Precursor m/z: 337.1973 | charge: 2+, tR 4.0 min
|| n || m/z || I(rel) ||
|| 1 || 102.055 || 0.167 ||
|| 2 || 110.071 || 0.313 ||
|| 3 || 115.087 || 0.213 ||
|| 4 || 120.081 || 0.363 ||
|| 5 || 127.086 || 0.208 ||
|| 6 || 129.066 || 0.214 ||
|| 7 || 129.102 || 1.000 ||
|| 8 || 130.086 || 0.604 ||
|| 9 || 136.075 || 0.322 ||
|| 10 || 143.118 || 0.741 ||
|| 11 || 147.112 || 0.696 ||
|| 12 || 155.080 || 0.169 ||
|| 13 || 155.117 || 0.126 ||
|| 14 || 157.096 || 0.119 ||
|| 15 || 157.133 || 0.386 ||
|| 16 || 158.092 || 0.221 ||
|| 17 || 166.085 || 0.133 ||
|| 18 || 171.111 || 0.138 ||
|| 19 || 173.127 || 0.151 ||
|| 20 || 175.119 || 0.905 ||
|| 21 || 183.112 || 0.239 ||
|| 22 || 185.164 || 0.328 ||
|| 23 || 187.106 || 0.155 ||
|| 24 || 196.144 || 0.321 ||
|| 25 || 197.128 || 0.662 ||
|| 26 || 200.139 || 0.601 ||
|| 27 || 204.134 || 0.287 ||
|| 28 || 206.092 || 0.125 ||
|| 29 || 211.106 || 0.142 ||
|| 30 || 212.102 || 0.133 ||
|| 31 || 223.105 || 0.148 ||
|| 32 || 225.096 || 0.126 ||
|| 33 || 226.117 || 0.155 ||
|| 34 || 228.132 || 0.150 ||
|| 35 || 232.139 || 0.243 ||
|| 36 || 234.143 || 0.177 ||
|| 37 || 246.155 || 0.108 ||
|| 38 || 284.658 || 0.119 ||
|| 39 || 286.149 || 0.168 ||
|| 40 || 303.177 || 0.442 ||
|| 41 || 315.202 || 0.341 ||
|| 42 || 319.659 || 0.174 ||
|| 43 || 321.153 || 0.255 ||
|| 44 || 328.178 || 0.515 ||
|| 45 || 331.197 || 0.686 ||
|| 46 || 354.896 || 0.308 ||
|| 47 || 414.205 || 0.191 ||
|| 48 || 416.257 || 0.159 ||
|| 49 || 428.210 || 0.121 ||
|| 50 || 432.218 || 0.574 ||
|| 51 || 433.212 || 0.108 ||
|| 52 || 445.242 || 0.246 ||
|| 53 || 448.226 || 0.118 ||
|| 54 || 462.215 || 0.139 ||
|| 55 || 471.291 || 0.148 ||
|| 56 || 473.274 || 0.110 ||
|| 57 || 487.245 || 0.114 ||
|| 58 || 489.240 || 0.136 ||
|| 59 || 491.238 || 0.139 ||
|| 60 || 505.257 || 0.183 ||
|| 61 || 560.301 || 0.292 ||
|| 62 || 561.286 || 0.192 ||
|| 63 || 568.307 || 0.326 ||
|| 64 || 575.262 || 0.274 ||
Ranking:
  LSSAPAK (confidence 0.70)
  none of these (confidence 0.30)
Measured neutral mass: 672.380 Da
Fragment annotation:
* 129.10 = y1-18
* 147.11 = y1
* 130.09 = y1-17
* 200.14 = y2-18
* 315.20 = y3
* 560.30 = y6
* 183.11 = b2-18
* 173.13 = a2
* 228.13 = y5-18^2+
* 473.27 = y5

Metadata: The material is from Arabidopsis thaliana. Sample conditions: material: anthers; time: flower stage 12-15; genotype: QQS overexpression (35S:QQS-GFP); extract: anti-GFP immunoprecipitation. Digested with trypsin. Fragmentation by HCD; spectra measured on LTQ.